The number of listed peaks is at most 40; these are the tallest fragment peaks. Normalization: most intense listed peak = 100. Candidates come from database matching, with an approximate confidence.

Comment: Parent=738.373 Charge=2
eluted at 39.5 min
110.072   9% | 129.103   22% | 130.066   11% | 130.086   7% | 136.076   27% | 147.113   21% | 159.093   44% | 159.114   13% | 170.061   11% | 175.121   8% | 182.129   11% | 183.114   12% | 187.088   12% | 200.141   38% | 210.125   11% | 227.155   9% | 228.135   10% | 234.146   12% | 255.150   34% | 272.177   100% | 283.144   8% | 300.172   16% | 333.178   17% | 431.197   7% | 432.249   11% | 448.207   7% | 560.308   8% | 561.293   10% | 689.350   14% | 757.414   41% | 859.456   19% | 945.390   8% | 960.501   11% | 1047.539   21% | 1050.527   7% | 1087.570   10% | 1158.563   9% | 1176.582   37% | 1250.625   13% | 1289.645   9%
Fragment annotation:
* 147.113 = y(1) +K
* 333.178 = y(3) +GE
* 432.249 = y(4) +V
* 560.308 = y(5) +Q
* 689.350 = y(6) +E
* 859.456 = y(8) +GI
* 960.501 = y(9) +T
* 1047.539 = y(10) +S
* 1176.582 = y(11) +E
* 300.172 = b(2) +WI
* 129.103 = y(1)-H2O
* 130.086 = y(1)-NH3
* 1158.563 = y(11)-H2O
* 272.177 = a(2)
* 200.141 = QV-CO internal
* 228.135 = QV internal
* 159.093 = imm. W
Best candidate: WIESTGIEQVGEK [0.99]
Elemental formula: C65H102N16O23
Share of listed intensity explained: 58%
Bond coverage: 9 of 12
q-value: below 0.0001
Residues the ladder does not order: W1-I2, G6-I7, G11-E12

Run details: Peptides were produced with trypsin as the protease. The spectra were recorded with HCD fragmentation.